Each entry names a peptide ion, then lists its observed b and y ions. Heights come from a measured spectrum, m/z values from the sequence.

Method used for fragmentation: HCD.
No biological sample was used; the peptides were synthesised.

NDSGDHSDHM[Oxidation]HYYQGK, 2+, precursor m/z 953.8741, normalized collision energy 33
204.13:260 "y2"
230.08:210 "b2"
332.19:589 "y3"
495.26:999 "y4"
625.22:230 "b11++"
626.22:250 "b6"
658.32:569 "y5"
706.75:260 "b12++"
709.80:639 "y11++"
713.25:170 "b7"
788.28:290 "b13++"
795.38:360 "y6"
795.82:130 "y13++"
828.28:589 "b8"
839.34:380 "y14++"
852.31:460 "b14++"
880.82:230 "b15++"
942.41:240 "y7"
965.33:250 "b9"
1079.47:300 "y8"
1112.37:170 "b10"
1194.50:130 "y9"
1249.43:220 "b11"
1281.53:210 "y10"
1575.56:190 "b13"

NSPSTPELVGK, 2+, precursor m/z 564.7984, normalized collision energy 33
147.11:200 "y1"
202.08:420 "b2"
204.13:370 "y2"
299.14:50 "b3"
303.20:170 "y3"
321.69:60 "y6++"
372.22:30 "y7++"
416.29:130 "y4"
464.26:999 "y9++"
507.78:50 "y10++"
545.33:30 "y5"
642.38:739 "y6"
743.43:260 "y7"
830.46:370 "y8"
927.51:549 "y9"

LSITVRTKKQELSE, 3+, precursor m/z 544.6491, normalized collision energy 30
148.06:190 "y1"
201.12:140 "b2"
235.09:80 "y2"
415.26:10 "b4"
559.81:20 "y9++"
609.35:50 "y10++"
642.89:180 "b11++"
659.87:390 "y11++"
699.43:100 "b12++"
716.41:629 "y12++"
733.37:20 "y6"
742.94:90 "b13++"
759.93:999 "y13++"

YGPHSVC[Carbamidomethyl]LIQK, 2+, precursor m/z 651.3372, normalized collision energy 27
147.11:260 "y1"
275.17:340 "y2"
318.14:30 "b3"
388.26:50 "y3"
455.20:200 "b4"
457.71:120 "b8++"
492.77:170 "y8++"
514.26:40 "b9++"
541.29:999 "y9++"
542.24:140 "b5"
569.81:619 "y10++"
578.28:50 "b10++"
641.30:70 "b6"
661.37:190 "y5"
760.44:170 "y6"
801.33:210 "b7"
847.47:490 "y7"
914.42:470 "b8"
984.53:180 "y8"
1027.50:679 "b9"
1155.56:260 "b10"

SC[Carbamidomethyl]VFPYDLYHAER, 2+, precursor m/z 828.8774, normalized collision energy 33
175.12:60 "y1"
248.07:619 "b2"
304.16:20 "y2"
347.14:410 "b3"
375.20:60 "y3"
452.22:20 "y7++"
494.21:20 "b4"
512.26:80 "y4"
533.75:20 "y8++"
582.28:210 "y9++"
655.81:110 "y10++"
675.32:80 "y5"
788.40:200 "y6"
903.43:120 "y7"
1066.50:120 "y8"
1163.55:999 "y9"
1310.62:260 "y10"
1409.68:90 "y11"

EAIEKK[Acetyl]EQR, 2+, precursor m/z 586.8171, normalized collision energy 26
175.12:150 "y1"
201.09:500 "b2"
303.18:230 "y2"
314.17:250 "b3"
365.71:200 "y5++"
430.24:460 "y6++"
432.22:310 "y3"
443.21:170 "b4"
486.78:999 "y7++"
522.30:569 "y8++"
571.31:50 "b5"
602.33:789 "y4"
730.42:649 "y5"
741.41:130 "b6"
859.46:869 "y6"
870.46:110 "b7"
972.55:180 "y7"
998.52:80 "b8"

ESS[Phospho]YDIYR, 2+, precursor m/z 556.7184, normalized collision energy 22
175.12:240 "y1"
217.08:80 "b2"
338.18:989 "y2"
384.08:30 "b3"
451.27:500 "y3"
492.20:40 "y7++"
566.29:999 "y4"
662.17:30 "b5"
729.36:190 "y5"
896.35:160 "y6"
983.39:20 "y7"